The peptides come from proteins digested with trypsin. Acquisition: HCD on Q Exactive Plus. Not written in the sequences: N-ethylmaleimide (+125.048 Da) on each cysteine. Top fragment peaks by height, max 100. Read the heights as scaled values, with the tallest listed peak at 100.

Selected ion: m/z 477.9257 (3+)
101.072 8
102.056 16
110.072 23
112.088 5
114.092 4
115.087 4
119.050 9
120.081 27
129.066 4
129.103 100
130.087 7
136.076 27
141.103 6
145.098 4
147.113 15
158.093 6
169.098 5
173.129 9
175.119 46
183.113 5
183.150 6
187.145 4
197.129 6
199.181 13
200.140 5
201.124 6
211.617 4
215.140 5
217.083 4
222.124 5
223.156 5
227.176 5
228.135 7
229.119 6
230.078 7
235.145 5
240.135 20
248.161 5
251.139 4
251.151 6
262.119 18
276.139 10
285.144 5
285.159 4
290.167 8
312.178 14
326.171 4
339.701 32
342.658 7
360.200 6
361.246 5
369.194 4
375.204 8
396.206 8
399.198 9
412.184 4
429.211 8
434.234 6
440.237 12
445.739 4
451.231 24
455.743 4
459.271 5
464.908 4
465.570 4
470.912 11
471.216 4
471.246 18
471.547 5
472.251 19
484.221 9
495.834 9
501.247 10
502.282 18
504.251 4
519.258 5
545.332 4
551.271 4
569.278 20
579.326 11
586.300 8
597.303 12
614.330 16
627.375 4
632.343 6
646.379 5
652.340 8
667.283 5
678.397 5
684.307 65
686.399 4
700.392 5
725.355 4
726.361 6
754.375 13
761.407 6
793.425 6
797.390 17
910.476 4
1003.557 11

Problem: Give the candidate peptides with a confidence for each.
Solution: KDNAPLDVKFER, probability 0.99

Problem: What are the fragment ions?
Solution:
175.12  y1
451.23  y3
579.33  y4
290.17  y4^2+
678.40  y5
339.70  y5^2+
793.43  y6
1003.56  y8
502.28  y8^2+
652.34  y11^2+
429.21  b4
754.38  b7
158.09  y1-NH3
412.18  b4-NH3
472.25  precursor-NH3^3+
326.17  internal PLD
102.06  imm. E
112.09  imm. R-NH3
120.08  imm. F
Further peaks fit a co-eluting peptide: EKFNLLDEQHR [z=3] - y2 312.18, y3 440.24, b4 519.26, y4 569.28, b5 632.34, y5 684.31, y6 797.39, y7 910.48